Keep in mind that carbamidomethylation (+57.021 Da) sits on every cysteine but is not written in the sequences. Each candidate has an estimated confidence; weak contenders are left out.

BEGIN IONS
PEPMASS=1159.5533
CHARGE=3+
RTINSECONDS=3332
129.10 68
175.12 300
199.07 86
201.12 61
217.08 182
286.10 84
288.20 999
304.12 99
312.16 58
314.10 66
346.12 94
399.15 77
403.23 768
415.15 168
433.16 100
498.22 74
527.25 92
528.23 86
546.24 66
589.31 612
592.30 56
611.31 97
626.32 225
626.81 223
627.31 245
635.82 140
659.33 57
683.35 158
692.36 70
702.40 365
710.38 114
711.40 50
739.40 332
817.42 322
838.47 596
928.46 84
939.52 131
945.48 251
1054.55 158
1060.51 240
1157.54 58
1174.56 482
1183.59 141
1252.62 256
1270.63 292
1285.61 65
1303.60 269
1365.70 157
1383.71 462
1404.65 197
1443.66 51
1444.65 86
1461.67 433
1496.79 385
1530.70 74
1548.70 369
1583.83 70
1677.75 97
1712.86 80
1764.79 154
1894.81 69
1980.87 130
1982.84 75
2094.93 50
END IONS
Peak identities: 175.12 y_1 +R, 288.20 y_2 +L, 403.23 y_3 +D, 589.31 y_4 +W, 702.40 y_5 +L, 817.42 y_6 +D, 945.48 y_7 +Q, 1060.51 y_8 +D, 1174.56 y_9 +N, 1303.60 y_10 +E, 1404.65 y_11 +T, 1461.67 y_12 +G, 1548.70 y_13 +S, 1677.75 y_14 +E, 1764.79 y_15 +S, 527.25 b_5, 626.32 b_6 +V, 739.40 b_7 +L, 838.47 b_8 +V, 939.52 b_9 +T, 1054.55 b_10 +D, 1183.59 b_11 +E, 592.30 b_11++, 1270.63 b_12 +S, 635.82 b_12++, 1383.71 b_13 +I, 692.36 b_13++, 1496.79 b_14 +I, 1583.83 b_15 +S, 1712.86 b_16 +E, 928.46 y_7-NH3, 1443.66 y_12-H2O, 1530.70 y_13-H2O, 1252.62 b_12-H2O, 626.81 b_12-H2O++, 1365.70 b_13-H2O, 683.35 b_13-H2O++, 199.07 int(TD-H2O), 201.12 int(VT), 217.08 int(TD), 286.10 int(SES-H2O), 304.12 int(SES), 346.12 int(TDE), 433.16 int(TDES), 498.22 int(PDGEV), 611.31 int(PDGEVL), 627.31 b_12-H2O++ 13C
Best candidate: KPDGEVLVTDESIISESESGTENDQDLWDLR [secure, 99%]
Mods: none
Bond coverage: 26 of 30
Source protein: Centriolar and ciliogenesis-associated protein HYLS1 (HYLS1, Q96M11)
Residues: 102-132
Organism: Homo sapiens
Stretches of unproven order: K1-E5

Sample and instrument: The sample derives from Homo sapiens. Digested with trypsin. Frag. method: HCD.